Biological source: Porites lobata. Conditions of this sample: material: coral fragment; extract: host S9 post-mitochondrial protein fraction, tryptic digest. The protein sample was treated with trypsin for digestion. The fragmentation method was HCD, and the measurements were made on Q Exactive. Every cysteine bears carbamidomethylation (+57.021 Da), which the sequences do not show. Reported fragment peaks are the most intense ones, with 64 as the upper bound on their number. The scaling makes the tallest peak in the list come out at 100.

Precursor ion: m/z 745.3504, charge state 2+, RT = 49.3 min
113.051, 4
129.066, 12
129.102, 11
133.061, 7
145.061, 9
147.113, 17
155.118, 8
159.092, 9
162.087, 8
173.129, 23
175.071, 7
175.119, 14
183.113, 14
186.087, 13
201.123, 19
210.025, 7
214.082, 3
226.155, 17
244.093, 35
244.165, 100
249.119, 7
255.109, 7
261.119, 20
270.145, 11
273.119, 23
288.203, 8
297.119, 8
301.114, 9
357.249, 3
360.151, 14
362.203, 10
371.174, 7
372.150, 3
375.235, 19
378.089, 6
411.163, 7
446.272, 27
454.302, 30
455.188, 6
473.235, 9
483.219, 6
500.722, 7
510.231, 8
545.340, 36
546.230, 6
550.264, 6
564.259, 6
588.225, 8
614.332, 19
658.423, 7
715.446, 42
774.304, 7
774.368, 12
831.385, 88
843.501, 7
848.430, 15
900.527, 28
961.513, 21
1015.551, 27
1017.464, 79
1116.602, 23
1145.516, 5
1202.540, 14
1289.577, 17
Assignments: 147.11 -> y1 +K; 244.17 -> y2 +P; 357.25 -> y3 +L; 454.30 -> y4 +P; 614.33 -> y5 +C; 774.37 -> y6 +C; 831.39 -> y7 +G; 1017.46 -> y8 +W; 1145.52 -> y9 +Q; 1202.54 -> y10 +G; 1289.58 -> y11 +S; 201.12 -> b2 +LS; 473.24 -> b5 +SGQ; 129.10 -> y1-18; 226.16 -> y2-18; 500.72 -> y8-17^2; 183.11 -> b2-18; 270.15 -> b3-18; 173.13 -> a2; 145.06 -> internal SG; 175.07 -> internal SS; 186.09 -> internal GQ; 255.11 -> internal SGQ-18; 273.12 -> internal SGQ; 360.15 -> internal SSGQ; 371.17 -> internal CPL; 378.09 -> internal GCC; 159.09 -> immonium W
Rank 1: LSSGQWGCCPLPK - 0.99
Modifications: only the fixed ones; Mass error: +0.6 ppm; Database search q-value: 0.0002; Protein: Granulins domain-containing protein (PLOB_00044204, A0ABN8PJ17); Taxon: Porites lobata; Order not fixed by the main ion series: L1-S2
Likely co-fragmented peptide: EGQNVIGLQMGTNK/2 at m/z 744.88, with 362.20 -> y3; 550.26 -> y5; 848.43 -> y8; 961.51 -> y9